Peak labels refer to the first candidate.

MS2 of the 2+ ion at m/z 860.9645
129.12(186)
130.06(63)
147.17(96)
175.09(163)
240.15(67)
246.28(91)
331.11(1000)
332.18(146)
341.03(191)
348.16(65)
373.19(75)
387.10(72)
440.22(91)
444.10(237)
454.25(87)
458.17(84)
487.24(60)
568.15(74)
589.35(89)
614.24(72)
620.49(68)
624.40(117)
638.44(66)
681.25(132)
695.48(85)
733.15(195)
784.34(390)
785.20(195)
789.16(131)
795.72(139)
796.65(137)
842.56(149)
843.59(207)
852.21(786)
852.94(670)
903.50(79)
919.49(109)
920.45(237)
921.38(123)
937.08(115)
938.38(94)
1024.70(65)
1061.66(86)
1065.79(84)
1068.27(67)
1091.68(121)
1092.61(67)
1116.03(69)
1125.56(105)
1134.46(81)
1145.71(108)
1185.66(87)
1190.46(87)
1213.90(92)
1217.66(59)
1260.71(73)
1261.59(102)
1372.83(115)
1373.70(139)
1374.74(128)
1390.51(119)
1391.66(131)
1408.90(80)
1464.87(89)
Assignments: 147.17 -> y1 +K, 331.11 -> y3 +PS, 444.10 -> y4 +I, 784.34 -> y7 +PQD, 1125.56 -> y10 +EVI, 1464.87 -> y14, 733.15 -> y14++, 1390.51 -> b13, 240.15 -> b2-NH3, 919.49 -> b9-H2O, 920.45 -> b9-NH3, 1260.71 -> b12-NH3, 1373.70 -> b13-NH3, 568.15 -> a6, 440.22 -> a5 or y8-H2O++, 852.21 -> prec-H2O++, 852.94 -> prec-NH3++, 785.20 -> y7 isotope, 921.38 -> b9-NH3 isotope, 1374.74 -> b13-NH3 isotope
Proposed peptides:
1. QQGPGKEVIPQDIPSK 0.90
PTMs: none | Calculated mass: 1719.9155 Da | Explained intensity: 52% | Organism: Mus musculus | Neutral mass: 1719.914 Da | Order taken from the database: G3-K6, E7-I9, P10-D12, P14-S15

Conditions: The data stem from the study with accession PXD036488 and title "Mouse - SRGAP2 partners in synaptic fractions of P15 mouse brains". Origin (species): Mus musculus. Sample details: strain: Swiss; material: brain synaptic membrane fraction; time: postnatal day 15; extract: co-immunoprecipitation, on-bead tryptic digest. Proteins were digested with trypsin. Acquired on Orbitrap Fusion with HCD. MS2 resolution: low (0.5 m/z tolerance).